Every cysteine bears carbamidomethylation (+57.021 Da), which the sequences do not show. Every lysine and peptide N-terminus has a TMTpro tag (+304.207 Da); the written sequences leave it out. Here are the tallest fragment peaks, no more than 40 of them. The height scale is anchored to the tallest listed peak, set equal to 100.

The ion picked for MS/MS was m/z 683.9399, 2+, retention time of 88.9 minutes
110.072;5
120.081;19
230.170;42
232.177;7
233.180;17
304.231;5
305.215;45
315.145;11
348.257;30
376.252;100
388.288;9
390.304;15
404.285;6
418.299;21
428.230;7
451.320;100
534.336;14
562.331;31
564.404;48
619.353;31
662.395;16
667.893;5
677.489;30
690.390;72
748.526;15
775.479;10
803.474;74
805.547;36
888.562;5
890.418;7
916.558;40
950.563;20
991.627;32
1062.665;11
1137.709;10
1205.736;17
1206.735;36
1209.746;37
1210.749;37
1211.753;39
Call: AWGALIK (prob. 0.99)
Elemental formula: C53[13C]14H109N11[15N]4O14
Calculated mass: 1365.8630 Da
Explained intensity: 67%
Bonds covered: 6 of 6
Neutral mass: 1365.865 Da
Order not shown by the fragments: none
Annotation:
110.072;5 ?
120.081;19 ?
230.170;42 ?
232.177;7 ?
233.180;17 ?
304.231;5 ?
305.215;45 intact tag
315.145;11 WGA internal
348.257;30 a1
376.252;100 b1
388.288;9 ?
390.304;15 ?
404.285;6 ?
418.299;21 ?
428.230;7 WGAL internal
451.320;100 y1
534.336;14 a2
562.331;31 b2
564.404;48 y2
619.353;31 b3
662.395;16 a4
667.893;5 ?
677.489;30 y3
690.390;72 b4
748.526;15 y4
775.479;10 a5
803.474;74 b5
805.547;36 y5
888.562;5 a6
890.418;7 ?
916.558;40 b6
950.563;20 ?
991.627;32 y6
1062.665;11 ?
1137.709;10 ?
1205.736;17 ?
1206.735;36 ?
1209.746;37 ?
1210.749;37 ?
1211.753;39 ?

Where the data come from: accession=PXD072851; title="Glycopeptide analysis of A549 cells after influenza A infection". Experimental condition: organism: Homo sapiens; influenza A virus; strain: A549; material: cells; fraction: F14. enzyme=trypsin. The data were collected using HCD fragmentation.